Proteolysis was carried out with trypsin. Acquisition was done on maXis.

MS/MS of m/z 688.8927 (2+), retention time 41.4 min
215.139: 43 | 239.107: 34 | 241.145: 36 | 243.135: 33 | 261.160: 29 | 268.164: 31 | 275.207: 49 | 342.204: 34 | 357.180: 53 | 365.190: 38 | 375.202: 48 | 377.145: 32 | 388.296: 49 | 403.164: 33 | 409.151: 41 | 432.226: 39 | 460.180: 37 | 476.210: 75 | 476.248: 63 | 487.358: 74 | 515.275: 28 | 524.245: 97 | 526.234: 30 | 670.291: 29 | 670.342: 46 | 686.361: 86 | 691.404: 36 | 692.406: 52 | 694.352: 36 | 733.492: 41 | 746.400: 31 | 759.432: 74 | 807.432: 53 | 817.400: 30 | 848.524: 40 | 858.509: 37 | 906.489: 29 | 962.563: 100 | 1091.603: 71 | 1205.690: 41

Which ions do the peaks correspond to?
275.207 [y2 +KK] | 388.296 [y3 +L] | 487.358 [y4 +V] | 733.492 [y6 +FV] | 848.524 [y7 +D] | 962.563 [y8 +N] | 1091.603 [y9 +E] | 268.164 [b3-H2O] | 377.145 [internal NDF] | 476.210 [internal NDFV]

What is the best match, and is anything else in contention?
ATLENDFVVLKK (99%)

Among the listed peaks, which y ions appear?
y2, y3, y4, y6, y7, y8 and y9.